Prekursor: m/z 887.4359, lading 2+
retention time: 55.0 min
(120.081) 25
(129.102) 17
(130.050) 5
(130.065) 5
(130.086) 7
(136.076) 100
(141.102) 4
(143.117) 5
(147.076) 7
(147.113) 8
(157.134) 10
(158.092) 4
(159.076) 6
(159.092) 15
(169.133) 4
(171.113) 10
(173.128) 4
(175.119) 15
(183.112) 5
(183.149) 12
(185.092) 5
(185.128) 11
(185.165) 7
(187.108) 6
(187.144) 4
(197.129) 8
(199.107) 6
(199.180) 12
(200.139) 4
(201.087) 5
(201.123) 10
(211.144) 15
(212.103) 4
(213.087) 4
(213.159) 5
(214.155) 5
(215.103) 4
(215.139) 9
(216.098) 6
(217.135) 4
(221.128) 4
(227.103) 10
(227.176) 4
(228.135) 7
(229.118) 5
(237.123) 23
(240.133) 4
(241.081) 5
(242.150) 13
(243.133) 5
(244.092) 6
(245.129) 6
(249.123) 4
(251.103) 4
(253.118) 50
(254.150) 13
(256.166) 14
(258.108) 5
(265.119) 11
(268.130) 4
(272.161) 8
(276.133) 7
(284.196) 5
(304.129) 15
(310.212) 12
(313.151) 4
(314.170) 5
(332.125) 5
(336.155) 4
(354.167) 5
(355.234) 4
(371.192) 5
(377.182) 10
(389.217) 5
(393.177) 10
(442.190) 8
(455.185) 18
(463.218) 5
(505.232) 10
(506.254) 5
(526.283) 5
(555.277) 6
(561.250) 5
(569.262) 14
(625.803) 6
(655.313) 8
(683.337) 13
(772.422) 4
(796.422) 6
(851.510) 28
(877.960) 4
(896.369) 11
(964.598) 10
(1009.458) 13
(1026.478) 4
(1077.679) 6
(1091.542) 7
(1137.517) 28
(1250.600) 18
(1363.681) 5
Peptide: WMHPSQELQIIGTYA, probability 99%
Modified residues: none
Molecular formula: C81H120N20O23S
Calculated monoisotopic mass: 1772.8556 Da
Mass error: +0.9 ppm
Bonds covered: 8 of 14
Protein match: Peroxisomal acyl-coenzyme A oxidase 1 (Acox1, Q9R0H0)
Residues the ladder does not order: W1-H3, P4-E7, Y14-A15
Fragment assignments: 136.076 imm. Y, 253.118 y2, 1137.517 b9, 455.185 b3, 1250.600 b10, 159.092 imm. W, 569.262 b9++, 1009.458 b8, 254.150 int. IGT-H2O, 683.337 int. PSQELQ, 896.369 b7, 505.232 b8++, 393.177 y4-H2O, 272.161 int. IGT, 442.190 int. PSQE, 555.277 int. PSQEL, 625.803 b10++, 371.192 int. QEL, 1363.681 b11, 354.167 y3, 284.196 int. IIG, 336.155 y3-H2O, 313.151 int. PSQ, 355.234 int. LQI

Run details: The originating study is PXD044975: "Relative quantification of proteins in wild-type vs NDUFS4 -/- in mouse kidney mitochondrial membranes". The sample analysed here came from Mus musculus. Digest: trypsin. Note that the data were acquired on Q Exactive HF with HCD fragmentation.